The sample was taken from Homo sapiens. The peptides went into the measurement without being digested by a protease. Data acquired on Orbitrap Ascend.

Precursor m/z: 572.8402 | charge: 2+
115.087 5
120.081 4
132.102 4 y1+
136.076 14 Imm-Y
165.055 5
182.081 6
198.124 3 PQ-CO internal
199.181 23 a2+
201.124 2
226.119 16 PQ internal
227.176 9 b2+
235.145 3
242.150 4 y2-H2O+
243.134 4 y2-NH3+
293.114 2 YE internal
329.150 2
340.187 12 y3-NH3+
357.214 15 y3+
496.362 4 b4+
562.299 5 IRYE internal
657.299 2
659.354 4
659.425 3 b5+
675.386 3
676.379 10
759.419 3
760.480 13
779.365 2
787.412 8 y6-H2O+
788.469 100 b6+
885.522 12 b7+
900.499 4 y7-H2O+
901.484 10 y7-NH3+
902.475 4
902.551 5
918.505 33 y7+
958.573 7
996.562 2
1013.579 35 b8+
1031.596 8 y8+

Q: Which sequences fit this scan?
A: ILIRYEPQL
Chance of being right: 0.99
Not ruled out: n/a